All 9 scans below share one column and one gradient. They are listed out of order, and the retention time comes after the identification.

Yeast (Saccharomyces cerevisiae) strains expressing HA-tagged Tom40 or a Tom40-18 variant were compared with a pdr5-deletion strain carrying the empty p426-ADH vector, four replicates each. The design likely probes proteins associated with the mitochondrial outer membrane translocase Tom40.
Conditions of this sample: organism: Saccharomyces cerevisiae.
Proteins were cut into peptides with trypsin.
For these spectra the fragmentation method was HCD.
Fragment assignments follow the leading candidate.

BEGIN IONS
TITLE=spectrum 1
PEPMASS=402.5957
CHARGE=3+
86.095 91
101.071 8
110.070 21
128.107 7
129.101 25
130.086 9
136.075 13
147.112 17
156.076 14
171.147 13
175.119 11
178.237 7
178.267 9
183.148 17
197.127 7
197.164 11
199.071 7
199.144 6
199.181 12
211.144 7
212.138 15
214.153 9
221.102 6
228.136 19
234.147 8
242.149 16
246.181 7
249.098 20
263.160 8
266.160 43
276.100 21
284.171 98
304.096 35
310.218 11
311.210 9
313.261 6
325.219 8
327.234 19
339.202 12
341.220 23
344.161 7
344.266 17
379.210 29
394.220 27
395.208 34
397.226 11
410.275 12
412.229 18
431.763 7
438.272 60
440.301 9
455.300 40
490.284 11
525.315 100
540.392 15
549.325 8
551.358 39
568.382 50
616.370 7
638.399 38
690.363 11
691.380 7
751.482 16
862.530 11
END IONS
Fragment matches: 147.112 = y1+ +K; 284.171 = y2+ +H; 412.229 = y3+ +Q; 525.315 = y4+ +L; 263.160 = y4++; 638.399 = y5+ +I; 751.482 = y6+ +L; 327.234 = b3+ +KVV; 455.300 = b4+ +Q; 568.382 = b5+ +L; 129.101 = y1-H2O+; 130.086 = y1-NH3+; 266.160 = y2-H2O+; 394.220 = y3-H2O+; 395.208 = y3-NH3+; 431.763 = y7-NH3++; 211.144 = b2-NH3+; 310.218 = b3-NH3+; 438.272 = b4-NH3+; 551.358 = b5-NH3+; 171.147 = VV-CO internal; 199.144 = VV internal; 214.153 = QL-CO internal; 228.136 = VQ internal; 242.149 = QL internal; 341.220 = VQL internal; 379.210 = LQH internal; 86.095 = Imm-L/I; 101.071 = Imm-Q; 110.070 = Imm-H
Proposed peptides: {"KVVQLILQHK": "very high"}
Eluted at 65.9 min

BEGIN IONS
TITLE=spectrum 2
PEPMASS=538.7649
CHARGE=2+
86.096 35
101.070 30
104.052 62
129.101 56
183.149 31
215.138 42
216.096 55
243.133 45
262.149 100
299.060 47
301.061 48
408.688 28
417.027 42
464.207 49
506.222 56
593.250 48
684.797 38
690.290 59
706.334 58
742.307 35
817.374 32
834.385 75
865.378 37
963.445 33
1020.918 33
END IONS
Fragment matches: 262.149 = y2+ +SR; 464.207 = y4+ +SD; 593.250 = y5+ +E; 706.334 = y6+ +L; 834.385 = y7+ +Q; 963.445 = y8+ +E; 243.133 = b2+ +LE; 817.374 = y7-NH3+; 215.138 = a2+; 86.096 = Imm-L/I; 101.070 = Imm-Q
Proposed peptides: {"LEQLESDSR": "very high"}
Eluted at 54.1 min

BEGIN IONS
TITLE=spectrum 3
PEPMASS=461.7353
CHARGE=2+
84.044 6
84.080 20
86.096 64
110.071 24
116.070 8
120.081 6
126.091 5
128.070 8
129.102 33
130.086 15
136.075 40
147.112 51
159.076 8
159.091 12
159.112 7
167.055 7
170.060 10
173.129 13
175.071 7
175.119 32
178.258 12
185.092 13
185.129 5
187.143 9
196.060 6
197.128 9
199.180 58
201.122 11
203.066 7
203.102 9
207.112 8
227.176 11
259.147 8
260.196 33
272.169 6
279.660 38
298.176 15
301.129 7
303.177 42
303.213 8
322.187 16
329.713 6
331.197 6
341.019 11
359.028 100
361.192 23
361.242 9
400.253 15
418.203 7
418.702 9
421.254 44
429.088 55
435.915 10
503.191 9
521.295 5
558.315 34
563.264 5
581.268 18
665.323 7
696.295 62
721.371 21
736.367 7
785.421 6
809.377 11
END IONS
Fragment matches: 175.119 = y1+ +R; 303.177 = y2+ +Q; 418.203 = y3+ +D; 581.268 = y4+ +Y; 696.295 = y5+ +D; 809.377 = y6+ +I; 227.176 = b2+ +LI; 199.180 = a2+; 84.044 = Imm-Q-NH3; 86.096 = Imm-L/I; 136.075 = Imm-Y
Proposed peptides: {"LIDYDQR": "very high"}
Eluted at 61.5 min

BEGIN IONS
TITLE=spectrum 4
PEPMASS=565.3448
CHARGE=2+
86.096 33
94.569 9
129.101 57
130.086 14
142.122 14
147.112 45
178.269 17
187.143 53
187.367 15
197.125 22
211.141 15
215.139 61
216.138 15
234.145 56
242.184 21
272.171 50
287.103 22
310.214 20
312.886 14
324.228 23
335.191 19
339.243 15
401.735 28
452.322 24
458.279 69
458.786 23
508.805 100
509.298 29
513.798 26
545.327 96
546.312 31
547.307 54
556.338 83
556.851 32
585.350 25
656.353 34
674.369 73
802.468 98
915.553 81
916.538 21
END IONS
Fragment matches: 147.112 = y1+ +K; 234.145 = y2+ +S; 335.191 = y3+ +T; 545.327 = y5+ +PL; 674.369 = y6+ +E; 802.468 = y7+ +K; 401.735 = y7++; 915.553 = y8+ +L; 458.279 = y8++; 508.805 = y9++ +T; 215.139 = b2+ +LT; 585.350 = b5+ +LKE; 129.101 = y1-H2O+; 130.086 = y1-NH3+; 216.138 = y2-H2O+; 656.353 = y6-H2O+; 197.125 = b2-H2O+; 310.214 = b3-H2O+; 187.143 = a2+; 556.338 = prec-H2O++; 242.184 = LK internal; 86.096 = Imm-L/I
Proposed peptides: {"LTLKEPLTSK": "very high"}
Eluted at 66.8 min

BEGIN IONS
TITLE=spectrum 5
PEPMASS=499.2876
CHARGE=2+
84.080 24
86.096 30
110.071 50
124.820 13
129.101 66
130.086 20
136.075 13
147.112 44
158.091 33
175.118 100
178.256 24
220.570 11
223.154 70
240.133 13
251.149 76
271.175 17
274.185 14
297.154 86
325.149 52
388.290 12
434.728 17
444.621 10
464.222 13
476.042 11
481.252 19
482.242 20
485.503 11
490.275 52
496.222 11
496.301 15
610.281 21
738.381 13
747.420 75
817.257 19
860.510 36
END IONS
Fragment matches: 147.112 = y1+ +K; 388.290 = y3+ +KL; 747.420 = y6+ +TEE; 860.510 = y7+ +L; 251.149 = b2+ +HL; 610.281 = b5+ +TEE; 738.381 = b6+ +K; 129.101 = y1-H2O+; 130.086 = y1-NH3+; 223.154 = a2+; 490.275 = prec-H2O++; 84.080 = Imm-K-NH3; 86.096 = Imm-L/I; 110.071 = Imm-H
Proposed peptides: {"HLTEEKLK": "very high"}
Eluted at 41.1 min

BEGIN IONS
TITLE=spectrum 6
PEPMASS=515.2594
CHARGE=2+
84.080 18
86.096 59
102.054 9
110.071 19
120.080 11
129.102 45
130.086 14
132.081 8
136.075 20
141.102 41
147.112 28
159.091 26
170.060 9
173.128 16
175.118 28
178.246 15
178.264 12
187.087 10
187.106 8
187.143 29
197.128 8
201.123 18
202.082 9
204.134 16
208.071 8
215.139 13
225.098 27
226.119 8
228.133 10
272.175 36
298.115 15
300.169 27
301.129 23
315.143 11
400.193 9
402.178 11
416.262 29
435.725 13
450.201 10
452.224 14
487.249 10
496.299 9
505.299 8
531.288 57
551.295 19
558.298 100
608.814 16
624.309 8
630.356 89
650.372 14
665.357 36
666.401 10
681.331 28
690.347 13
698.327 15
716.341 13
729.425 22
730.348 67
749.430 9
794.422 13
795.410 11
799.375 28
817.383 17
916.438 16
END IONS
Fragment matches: 175.118 = y1+ +R; 558.298 = y5+; 730.348 = y7+ +GD; 916.438 = y8+ +W; 300.169 = b2+ +LW; 450.201 = y8-NH3++; 272.175 = a2+; 86.096 = Imm-L/I; 159.091 = Imm-W
Proposed peptides: {"LWGDPSAQR": "high"}
Another precursor seems to contribute: YHTVGSATVVDLQR [z=3] - 301.129 = b2+; 402.178 = b3+; 416.262 = y3+; 531.288 = y4+; 630.356 = y5+; 729.425 = y6+; 817.383 = b8+
Eluted at 69.3 min

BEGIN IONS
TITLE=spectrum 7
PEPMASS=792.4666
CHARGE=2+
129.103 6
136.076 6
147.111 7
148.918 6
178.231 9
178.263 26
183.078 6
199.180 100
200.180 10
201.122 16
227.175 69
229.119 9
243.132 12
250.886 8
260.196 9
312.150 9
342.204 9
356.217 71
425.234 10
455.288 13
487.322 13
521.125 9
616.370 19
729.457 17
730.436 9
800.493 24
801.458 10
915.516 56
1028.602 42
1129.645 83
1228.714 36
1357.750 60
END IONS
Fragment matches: 147.111 = y1+ +K; 260.196 = y2+ +L; 487.322 = y4+ +NI; 616.370 = y5+ +E; 729.457 = y6+ +L; 800.493 = y7+ +A; 915.516 = y8+ +D; 1028.602 = y9+ +L; 1129.645 = y10+ +T; 1228.714 = y11+ +V; 1357.750 = y12+ +E; 227.175 = b2+ +II; 356.217 = b3+ +E; 455.288 = b4+ +V; 129.103 = y1-H2O+; 199.180 = a2+; 201.122 = VT internal; 229.119 = EV internal; 243.132 = IE internal; 342.204 = IEV internal
Proposed peptides: {"IIEVTLDALENILK": "very high"}
Eluted at 110.5 min

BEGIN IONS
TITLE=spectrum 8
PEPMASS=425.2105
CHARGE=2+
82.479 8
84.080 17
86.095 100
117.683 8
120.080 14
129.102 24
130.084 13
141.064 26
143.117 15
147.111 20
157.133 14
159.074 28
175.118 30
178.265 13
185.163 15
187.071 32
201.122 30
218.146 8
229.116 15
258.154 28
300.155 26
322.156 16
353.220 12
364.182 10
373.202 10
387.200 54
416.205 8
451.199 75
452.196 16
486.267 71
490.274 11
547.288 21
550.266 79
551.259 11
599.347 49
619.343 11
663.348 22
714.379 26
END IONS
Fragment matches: 175.118 = y1+ +R; 322.156 = y2+ +M(+15.99); 451.199 = y3+ +E; 550.266 = y4+ +V; 663.348 = y5+ +L; 187.071 = b2+ +AD; 300.155 = b3+ +L; 258.154 = y2-CH4SO+; 387.200 = y3-CH4SO+; 486.267 = y4-CH4SO+; 599.347 = y5-CH4SO+; 714.379 = y6-CH4SO+; 159.074 = a2+; 416.205 = prec-H2O++; 86.095 = Imm-L/I
Proposed peptides: {"ADLVEM(+15.99)R": "very high"}
Eluted at 53.1 min

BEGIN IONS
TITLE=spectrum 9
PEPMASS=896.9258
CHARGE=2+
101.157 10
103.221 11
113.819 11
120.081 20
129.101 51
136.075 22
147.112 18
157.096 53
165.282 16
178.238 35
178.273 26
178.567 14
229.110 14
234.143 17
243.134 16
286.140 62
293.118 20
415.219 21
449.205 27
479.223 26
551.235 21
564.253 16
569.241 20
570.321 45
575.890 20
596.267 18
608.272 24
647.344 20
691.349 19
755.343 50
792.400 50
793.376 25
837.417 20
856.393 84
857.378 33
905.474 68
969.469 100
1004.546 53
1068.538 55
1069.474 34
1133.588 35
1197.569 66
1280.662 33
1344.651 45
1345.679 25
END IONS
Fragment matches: 147.112 = y1+ +K; 479.223 = y4+ +M(+15.99)GQ; 608.272 = y5+ +E; 755.343 = y6+ +F; 856.393 = y7+ +T; 969.469 = y8+ +I; 1068.538 = y9+ +V; 1197.569 = y10+ +E; 1344.651 = y11+ +F; 157.096 = b2+ +GV; 286.140 = b3+ +E; 449.205 = b4+ +Y; 596.267 = b5+ +F; 905.474 = y8-CH4SO+; 1004.546 = y9-CH4SO+; 1133.588 = y10-CH4SO+; 129.101 = a2+; 120.081 = Imm-F; 136.075 = Imm-Y
Proposed peptides: {"GVEYFEVITFEM(+15.99)GQK": "very high"}
Eluted at 102.6 min